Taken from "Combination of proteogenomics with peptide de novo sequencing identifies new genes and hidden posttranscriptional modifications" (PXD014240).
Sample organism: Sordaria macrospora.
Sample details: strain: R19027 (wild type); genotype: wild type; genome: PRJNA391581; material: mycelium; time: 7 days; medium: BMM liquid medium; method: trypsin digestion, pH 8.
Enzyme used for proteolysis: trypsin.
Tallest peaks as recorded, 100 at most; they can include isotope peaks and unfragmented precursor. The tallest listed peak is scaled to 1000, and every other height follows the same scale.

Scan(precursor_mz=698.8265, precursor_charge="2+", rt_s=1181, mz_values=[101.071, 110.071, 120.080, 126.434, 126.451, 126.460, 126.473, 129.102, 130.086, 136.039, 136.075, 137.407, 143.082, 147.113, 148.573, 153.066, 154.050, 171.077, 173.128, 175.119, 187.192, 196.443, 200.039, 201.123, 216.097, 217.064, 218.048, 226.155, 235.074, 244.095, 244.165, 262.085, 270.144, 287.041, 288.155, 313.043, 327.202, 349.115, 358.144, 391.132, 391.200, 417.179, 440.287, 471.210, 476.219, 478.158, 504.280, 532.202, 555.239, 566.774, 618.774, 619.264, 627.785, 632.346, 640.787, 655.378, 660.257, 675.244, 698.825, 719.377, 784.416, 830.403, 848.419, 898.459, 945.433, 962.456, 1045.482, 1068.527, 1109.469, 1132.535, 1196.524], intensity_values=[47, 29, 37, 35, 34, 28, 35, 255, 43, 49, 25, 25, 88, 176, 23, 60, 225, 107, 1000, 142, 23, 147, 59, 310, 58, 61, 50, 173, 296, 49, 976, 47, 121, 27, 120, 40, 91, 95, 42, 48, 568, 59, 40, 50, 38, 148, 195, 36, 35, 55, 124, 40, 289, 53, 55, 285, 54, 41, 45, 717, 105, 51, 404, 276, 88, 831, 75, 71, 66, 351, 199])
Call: SLSM[Oxidation]NESQIM[Oxidation]PK
Probability correct: 0.99
PTMs: oxidation on M4 and oxidation on M10
Calculated monoisotopic mass: 1395.6374 Da
Precursor error: +0.7 ppm
Share of listed intensity explained: 79%
Bonds covered: 10 of 11
Species: Sordaria macrospora
Neutral mass: 1395.638 Da
Stretches of unproven order: S1-L2
What each peak is: imm Q = 101.071; y1-H2O = 129.102; y1-NH3 = 130.086; y1 = 147.113; a2 = 173.128; b2 = 201.123; int(SQ) = 216.097; int(SM[Oxidation]-H2O) = 217.064; y2-H2O = 226.155; int(SM[Oxidation]) = 235.074; int(NE) = 244.095; y2 = 244.165; int(M[Oxidation]N) = 262.085; b3-H2O = 270.144; b3 = 288.155; y3-CH4SO = 327.202; int(SM[Oxidation]N) = 349.115; y3 = 391.200; b4-H2O = 417.179; y4-CH4SO = 440.287; int(SQIM[Oxidation]) = 476.219; int(SM[Oxidation]NE) = 478.158; y4 = 504.280; b5-NH3 = 532.202; y5 = 632.346; y6-CH4SO = 655.378; b6-H2O = 660.257; parent++ = 698.825; y6 = 719.377; y7-CH4SO = 784.416; y7-H2O = 830.403; y7 = 848.419; y8-CH4SO = 898.459; y8-NH3 = 945.433; y8 = 962.456; y10-CH4SO = 1132.535; y10 = 1196.524